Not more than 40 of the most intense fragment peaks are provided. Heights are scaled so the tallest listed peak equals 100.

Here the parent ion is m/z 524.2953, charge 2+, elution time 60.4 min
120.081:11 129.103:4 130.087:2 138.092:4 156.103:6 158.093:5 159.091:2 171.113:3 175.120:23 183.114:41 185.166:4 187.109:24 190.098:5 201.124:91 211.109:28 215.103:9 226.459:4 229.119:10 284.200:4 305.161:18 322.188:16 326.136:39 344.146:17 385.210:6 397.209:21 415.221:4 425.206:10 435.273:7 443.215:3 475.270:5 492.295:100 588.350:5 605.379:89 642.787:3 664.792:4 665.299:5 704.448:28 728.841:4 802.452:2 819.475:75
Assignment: EVDVIGIFR - 0.99
Mods: none
Formula: C48H78N12O14
Calculated mass: 1046.5760 Da
Backbone bonds with an ion: 7 of 8
Stretches of unproven order: E1-V2
Fragment matches:
F immonium: 120.081
y1-NH3: 158.093
int(IG): 171.113
y1: 175.120
int(VD-CO): 187.109
a2: 201.124
b2-H2O: 211.109
int(VD): 215.103
b2: 229.119
int(IGI): 284.200
y2-NH3: 305.161
y2: 322.188
b3-H2O: 326.136
b3: 344.146
int(DVIG): 385.210
a4: 415.221
b4-H2O: 425.206
y3: 435.273
b4: 443.215
y4-NH3: 475.270
y4: 492.295
y5-NH3: 588.350
y5: 605.379
y6: 704.448
y7-NH3: 802.452
y7: 819.475

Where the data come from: Proteins were digested with trypsin. How were the ions fragmented? By HCD.